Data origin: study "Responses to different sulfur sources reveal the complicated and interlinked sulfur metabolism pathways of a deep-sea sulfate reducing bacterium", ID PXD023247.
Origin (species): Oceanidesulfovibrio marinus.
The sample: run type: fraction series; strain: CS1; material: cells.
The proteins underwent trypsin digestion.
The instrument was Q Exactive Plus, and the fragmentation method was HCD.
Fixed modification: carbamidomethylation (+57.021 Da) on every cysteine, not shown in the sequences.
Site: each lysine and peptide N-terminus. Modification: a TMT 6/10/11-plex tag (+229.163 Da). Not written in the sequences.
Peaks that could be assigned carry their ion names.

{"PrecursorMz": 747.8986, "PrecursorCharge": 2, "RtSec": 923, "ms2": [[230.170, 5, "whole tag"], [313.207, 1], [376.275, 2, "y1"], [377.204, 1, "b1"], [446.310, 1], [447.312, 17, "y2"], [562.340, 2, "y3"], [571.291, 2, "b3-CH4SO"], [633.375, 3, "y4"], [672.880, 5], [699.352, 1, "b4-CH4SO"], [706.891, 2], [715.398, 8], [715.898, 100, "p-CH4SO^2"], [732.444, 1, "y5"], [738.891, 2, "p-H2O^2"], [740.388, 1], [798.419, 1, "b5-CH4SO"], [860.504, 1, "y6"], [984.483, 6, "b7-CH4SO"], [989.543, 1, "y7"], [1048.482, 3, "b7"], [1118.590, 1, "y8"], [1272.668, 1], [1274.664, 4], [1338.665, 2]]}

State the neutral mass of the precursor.
1493.783 Da, obtained as 2 × (m/z − 1.00728).

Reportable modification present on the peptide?
Yes. Modification(s): oxidation on M1.

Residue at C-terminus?
It is lysine (K).

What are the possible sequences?
* M[Oxidation]EEQVADAK: very strong